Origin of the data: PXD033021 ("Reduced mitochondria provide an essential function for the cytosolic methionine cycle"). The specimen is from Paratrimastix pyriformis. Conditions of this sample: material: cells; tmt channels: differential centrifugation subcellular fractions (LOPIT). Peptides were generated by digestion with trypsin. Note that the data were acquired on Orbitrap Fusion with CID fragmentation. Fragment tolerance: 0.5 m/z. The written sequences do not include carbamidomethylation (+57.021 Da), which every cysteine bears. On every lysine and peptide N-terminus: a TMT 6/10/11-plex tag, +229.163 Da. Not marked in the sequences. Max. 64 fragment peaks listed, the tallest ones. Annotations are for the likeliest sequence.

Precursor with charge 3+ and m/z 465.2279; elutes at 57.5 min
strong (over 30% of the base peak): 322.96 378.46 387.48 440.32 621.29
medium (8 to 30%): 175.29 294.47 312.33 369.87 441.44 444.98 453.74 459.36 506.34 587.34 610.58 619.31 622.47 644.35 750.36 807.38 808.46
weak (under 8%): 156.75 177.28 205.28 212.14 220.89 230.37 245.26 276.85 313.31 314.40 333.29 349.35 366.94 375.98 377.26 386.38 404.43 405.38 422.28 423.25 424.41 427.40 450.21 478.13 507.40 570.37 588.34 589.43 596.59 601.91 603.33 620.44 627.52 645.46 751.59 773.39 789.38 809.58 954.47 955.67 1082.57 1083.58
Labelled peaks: 175.29 is y1 +R; 312.33 is y2 +H; 156.75 is y2²⁺; 440.32 is y3 +Q; 220.89 is y3²⁺; 587.34 is y4 +F; 294.47 is y4²⁺; 644.35 is y5 +G; 322.96 is y5²⁺; 773.39 is y6 +E; 387.48 is y6²⁺; 444.98 is y7²⁺ +D; 377.26 is b1 +F; 506.34 is b2 +E; 621.29 is b3 +D; 750.36 is b4 +E; 807.38 is b5 +G; 404.43 is b5²⁺; 954.47 is b6 +F; 1082.57 is b7 +Q; 610.58 is b8²⁺ +H; 422.28 is y3-H2O; 423.25 is y3-NH3; 378.46 is y6-H2O²⁺; 603.33 is b3-H2O; 789.38 is b5-H2O; 459.36 is precursor-H2O³⁺; 424.41 is y3-NH3 iso1; 441.44 is y3 iso1; 507.40 is b2 iso1; 588.34 is y4 iso1; 622.47 is b3 iso1; 645.46 is y5 iso1; 808.46 is b5 iso1; 955.67 is b6 iso1; 1083.58 is b7 iso1
Possible peptides:
- FEDEGFQHR 99%
PTMs: only the fixed ones; Precursor error: -0.5 ppm; Backbone bonds with an ion: 8 of 8; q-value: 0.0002; Organism: Paratrimastix pyriformis; Order not fixed by the main ion series: none